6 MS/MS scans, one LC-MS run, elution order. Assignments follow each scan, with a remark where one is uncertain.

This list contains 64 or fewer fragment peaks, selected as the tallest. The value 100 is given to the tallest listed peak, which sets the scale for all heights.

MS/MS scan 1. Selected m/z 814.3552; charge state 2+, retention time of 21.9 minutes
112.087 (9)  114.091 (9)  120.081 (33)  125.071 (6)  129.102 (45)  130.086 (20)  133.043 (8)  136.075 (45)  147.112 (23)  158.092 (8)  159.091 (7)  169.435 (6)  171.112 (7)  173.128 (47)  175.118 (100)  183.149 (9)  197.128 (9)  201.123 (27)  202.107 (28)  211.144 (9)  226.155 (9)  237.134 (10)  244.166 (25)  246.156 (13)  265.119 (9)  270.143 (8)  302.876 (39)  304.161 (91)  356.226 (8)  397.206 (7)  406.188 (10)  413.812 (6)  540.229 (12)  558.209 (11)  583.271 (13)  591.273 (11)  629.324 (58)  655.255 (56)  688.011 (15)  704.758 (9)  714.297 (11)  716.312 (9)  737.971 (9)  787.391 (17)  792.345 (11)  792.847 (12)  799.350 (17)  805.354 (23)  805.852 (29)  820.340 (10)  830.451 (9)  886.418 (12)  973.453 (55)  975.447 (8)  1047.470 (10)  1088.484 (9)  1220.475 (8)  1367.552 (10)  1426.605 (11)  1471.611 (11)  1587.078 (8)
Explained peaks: 175.118: y1, 246.156: y2, 406.188: y3, 716.312: y5, 886.418: y7, 973.453: y8, 1088.484: y9, 714.297: y12(2+), 201.123: b2, 540.229: b5, 655.255: b6, 158.092: y1-NH3, 173.128: a2, 805.354: prec-H2O(2+), 805.852: prec-NH3(2+), 171.112: AV internal, 112.087: immonium R-NH3, 120.081: immonium F, 133.043: immonium C(cam), 136.075: immonium Y
Leading candidate: SLTSEDSAVYFC[+57.0215]AR plus a sodium ion in place of a proton (+21.982 Da), site not determined - strong

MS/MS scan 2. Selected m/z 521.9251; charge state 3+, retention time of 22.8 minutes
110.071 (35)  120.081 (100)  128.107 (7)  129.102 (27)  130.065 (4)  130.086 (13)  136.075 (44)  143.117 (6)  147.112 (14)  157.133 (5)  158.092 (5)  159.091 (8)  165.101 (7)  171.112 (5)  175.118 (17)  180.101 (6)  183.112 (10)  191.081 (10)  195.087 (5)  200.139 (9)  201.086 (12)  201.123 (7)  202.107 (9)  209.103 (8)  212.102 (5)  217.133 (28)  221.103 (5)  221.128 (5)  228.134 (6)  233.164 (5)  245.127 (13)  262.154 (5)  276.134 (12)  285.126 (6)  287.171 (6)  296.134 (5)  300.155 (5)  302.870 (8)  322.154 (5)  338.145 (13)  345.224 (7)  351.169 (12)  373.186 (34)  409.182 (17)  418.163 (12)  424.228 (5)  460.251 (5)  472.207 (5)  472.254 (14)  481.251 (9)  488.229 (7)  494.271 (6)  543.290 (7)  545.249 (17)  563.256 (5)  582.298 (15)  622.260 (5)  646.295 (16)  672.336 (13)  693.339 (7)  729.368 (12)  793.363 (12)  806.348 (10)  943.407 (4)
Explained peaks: 147.112: y1, 351.169: y3, 488.229: y4, 545.249: y5, 646.295: y6, 793.363: y7, 245.127: b2, 373.186: b3, 472.254: b4, 543.290: b5, 672.336: b6, 129.102: y1-H2O, 130.086: y1-NH3, 287.171: y3-CH4SO, 424.228: y4-CH4SO, 481.251: y5-CH4SO, 582.298: y6-CH4SO, 729.368: y7-CH4SO, 217.133: a2, 143.117: VA-CO internal, 171.112: VA internal, 195.087: GH internal, 200.139: QV-CO internal, 201.086: AE internal, 228.134: QV internal, 276.134: FQ internal, 296.134: TGH internal, 300.155: VAE internal, 110.071: immonium H, 120.081: immonium F
Leading candidate: PFQVAEVFTGHM[+15.9949]GK - very strong
Formula: C71H106N18O20S
Mass error: -1.1 ppm
From protein: ATP synthase F(1) complex catalytic subunit beta, mitochondrial (Atp5f1b, P56480)
Species: Mus musculus

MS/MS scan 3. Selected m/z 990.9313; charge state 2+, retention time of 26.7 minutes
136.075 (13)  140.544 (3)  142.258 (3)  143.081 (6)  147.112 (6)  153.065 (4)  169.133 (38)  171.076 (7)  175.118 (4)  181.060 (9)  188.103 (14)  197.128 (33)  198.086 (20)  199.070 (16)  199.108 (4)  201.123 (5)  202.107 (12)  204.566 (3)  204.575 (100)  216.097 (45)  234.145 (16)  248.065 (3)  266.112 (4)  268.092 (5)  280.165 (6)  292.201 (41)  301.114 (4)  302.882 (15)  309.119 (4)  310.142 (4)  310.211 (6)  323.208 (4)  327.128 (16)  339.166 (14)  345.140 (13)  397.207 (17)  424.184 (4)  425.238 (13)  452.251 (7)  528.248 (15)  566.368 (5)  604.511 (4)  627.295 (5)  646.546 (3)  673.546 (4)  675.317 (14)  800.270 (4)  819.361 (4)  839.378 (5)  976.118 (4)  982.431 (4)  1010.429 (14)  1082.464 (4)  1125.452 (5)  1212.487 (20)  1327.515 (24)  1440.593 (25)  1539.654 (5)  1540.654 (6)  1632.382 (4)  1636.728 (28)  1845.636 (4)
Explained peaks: 147.112: y1, 234.145: y2, 397.207: y3, 528.248: y4, 675.317: y5, 1010.429: y8, 1125.452: y9, 1212.487: y10, 1327.515: y11, 1440.593: y12, 1539.654: y13, 1636.728: y14, 216.097: b2, 345.140: b3, 198.086: b2-H2O, 199.070: b2-NH3, 327.128: b3-H2O, 424.184: b4-H2O, 839.378: b8-NH3, 188.103: a2, 169.133: PV-CO internal, 197.128: PV internal, 310.211: PVL internal, 425.238: PVLD internal, 627.295: PVLDSD internal, 136.075: immonium Y, 1540.654: y13 iso1
Leading candidate: NTEPVLDSDGS[+27.9949]YFMYSK - strong
Formula: C87H125N19O32S
Mass error: +1.1 ppm

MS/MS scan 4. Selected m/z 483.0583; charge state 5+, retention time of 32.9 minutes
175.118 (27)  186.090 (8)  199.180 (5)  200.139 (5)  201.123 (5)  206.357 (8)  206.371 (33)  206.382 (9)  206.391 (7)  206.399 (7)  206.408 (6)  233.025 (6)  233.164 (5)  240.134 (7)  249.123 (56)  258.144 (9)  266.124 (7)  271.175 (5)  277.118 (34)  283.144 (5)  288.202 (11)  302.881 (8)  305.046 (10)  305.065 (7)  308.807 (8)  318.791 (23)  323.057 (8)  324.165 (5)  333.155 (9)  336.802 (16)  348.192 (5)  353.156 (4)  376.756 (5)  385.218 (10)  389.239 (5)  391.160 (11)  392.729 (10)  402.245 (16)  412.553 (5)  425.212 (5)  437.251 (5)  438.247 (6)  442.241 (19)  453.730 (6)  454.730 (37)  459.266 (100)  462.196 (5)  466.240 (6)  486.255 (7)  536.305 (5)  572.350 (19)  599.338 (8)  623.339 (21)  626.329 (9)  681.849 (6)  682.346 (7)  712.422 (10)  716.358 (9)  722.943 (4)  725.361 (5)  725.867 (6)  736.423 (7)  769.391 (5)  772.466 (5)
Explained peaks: 175.118: y1, 288.202: y2, 402.245: y3, 459.266: y4, 572.350: y5, 772.466: y7, 277.118: b2, 391.160: b3, 462.196: b4, 271.175: y2-NH3, 385.218: y3-NH3, 442.241: y4-NH3, 249.123: a2, 201.123: LS internal, 266.124: QH internal, 324.165: SHV internal, 333.155: NAF internal, 348.192: FLS internal, 353.156: SQH internal, 437.251: LSHV internal, 466.240: ISQH internal
Leading candidate: FENAFLSHVISQHQSLLGNIR isolated at M+1 - strong
Formula: C108H168N32O31
From protein: ATP synthase F(1) complex subunit alpha, mitochondrial (Atp5f1a, Q03265)
Species: Mus musculus

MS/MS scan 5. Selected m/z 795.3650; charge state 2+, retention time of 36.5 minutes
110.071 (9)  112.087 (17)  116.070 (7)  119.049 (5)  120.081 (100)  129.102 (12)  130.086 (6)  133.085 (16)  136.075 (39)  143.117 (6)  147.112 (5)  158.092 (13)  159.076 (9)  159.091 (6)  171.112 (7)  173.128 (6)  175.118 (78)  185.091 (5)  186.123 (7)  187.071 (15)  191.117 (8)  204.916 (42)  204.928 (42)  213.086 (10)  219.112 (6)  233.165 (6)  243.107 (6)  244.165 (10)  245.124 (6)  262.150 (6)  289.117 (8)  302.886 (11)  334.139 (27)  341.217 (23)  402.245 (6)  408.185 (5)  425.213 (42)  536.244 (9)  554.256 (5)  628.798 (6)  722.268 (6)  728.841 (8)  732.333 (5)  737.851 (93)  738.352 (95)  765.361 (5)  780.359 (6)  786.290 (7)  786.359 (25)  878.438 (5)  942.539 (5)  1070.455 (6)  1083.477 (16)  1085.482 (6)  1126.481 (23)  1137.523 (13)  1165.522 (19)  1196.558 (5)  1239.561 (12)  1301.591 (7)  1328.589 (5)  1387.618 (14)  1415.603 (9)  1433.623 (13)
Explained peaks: 175.118: y1, 262.150: y2, 425.213: y3, 628.798: y10(2+), 737.851: y12(2+), 187.071: b2, 334.139: b3, 1165.522: b10, 1328.589: b11, 1415.603: b12, 158.092: y1-NH3, 245.124: y2-NH3, 408.185: y3-NH3, 722.268: y5-NH3, 1126.481: y9-NH3, 1239.561: y10-NH3, 728.841: y12-H2O(2+), 159.076: a2, 1137.523: a10, 1387.618: a12, 786.359: prec-H2O(2+), 143.117: LG-CO internal, 171.112: LG internal, 191.117: AF-CO internal, 219.112: AF internal, 112.087: immonium R-NH3, 120.081: immonium F, 136.075: immonium Y, 738.352: y12(2+) iso1
Leading candidate: DAFLGSFLYEYSR + a sodium ion in place of a proton (+21.982 Da) (site open) - strong
From protein: Albumin (ALB, P02769)
Species: Bos taurus

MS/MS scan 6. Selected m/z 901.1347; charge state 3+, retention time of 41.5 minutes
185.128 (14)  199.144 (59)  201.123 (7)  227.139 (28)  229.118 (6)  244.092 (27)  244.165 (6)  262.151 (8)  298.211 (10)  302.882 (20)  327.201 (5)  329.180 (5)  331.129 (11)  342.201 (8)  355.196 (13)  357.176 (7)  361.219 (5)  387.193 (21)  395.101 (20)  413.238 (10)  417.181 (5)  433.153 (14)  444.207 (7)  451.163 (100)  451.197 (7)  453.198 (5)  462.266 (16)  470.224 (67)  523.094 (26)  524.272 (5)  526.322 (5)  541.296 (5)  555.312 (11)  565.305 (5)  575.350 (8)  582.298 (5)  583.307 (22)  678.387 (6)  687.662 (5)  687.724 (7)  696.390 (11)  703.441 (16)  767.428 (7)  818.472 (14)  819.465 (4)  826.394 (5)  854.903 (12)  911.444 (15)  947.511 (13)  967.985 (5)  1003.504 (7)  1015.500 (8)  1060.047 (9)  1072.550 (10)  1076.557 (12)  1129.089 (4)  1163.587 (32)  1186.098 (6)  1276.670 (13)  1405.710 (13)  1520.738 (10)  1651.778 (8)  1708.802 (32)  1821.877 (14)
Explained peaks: 262.151: y2, 361.219: y3, 462.266: y4, 575.350: y5, 703.441: y6, 818.472: y7, 947.511: y8, 1076.557: y9, 1163.587: y10, 582.298: y10(2+), 1276.670: y11, 1405.710: y12, 1520.738: y13, 1651.778: y14, 826.394: y14(2+), 1708.802: y15, 854.903: y15(2+), 1821.877: y16, 911.444: y16(2+), 967.985: y17(2+), 1003.504: y18(2+), 1060.047: y19(2+), 227.139: b2, 355.196: b3, 470.224: b4, 583.307: b5, 696.390: b6, 767.428: b7, 453.198: b4-NH3, 678.387: b6-H2O, 199.144: a2, 327.201: a3, 555.312: a5, 185.128: IA internal, 201.123: LS internal, 229.118: DI internal, 244.092: QD internal, 298.211: IIA internal, 342.201: DII internal, 357.176: LQD internal, 413.238: DIIA internal, 417.181: LGMD internal
Leading candidate: [+26.0157]-SLQDIIAILGMDELSEEDKLTVSR - moderate

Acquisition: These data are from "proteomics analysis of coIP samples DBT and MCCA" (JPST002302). Species sampled: Mus musculus. Recorded for this sample: genotype: wild type; treatment: IgG control pull-down. The digestion used trypsin. MS2 spectra: HCD, acquired on Q Exactive.